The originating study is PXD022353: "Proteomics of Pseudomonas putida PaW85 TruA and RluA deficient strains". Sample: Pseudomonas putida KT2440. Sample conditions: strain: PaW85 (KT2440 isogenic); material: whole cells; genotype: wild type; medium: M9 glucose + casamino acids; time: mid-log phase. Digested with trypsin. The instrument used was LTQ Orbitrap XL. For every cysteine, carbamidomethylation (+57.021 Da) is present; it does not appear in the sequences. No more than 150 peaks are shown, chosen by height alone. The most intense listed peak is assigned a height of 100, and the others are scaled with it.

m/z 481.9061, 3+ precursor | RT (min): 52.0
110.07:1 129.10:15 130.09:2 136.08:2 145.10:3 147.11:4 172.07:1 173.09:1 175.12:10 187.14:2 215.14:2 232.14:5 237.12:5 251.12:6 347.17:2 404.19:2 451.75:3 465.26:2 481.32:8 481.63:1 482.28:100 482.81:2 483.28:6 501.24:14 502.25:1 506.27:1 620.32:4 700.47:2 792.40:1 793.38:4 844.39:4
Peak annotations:
  175.12 y1
  232.14 y2
  347.17 y3
  404.19 y4
  501.24 y5
  251.12 y5(2+)
  844.39 b7
Sequence: KGQLQCEVPGN[+0.9840]GR (confidence 0.99)
Formula: C58H98N20O21S
Explained intensity: 20%
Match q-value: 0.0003
From protein: Enzyme (PP_4315, Q88EY5)
Protein positions: 233-245
Residues whose order the peaks leave open: K1-E7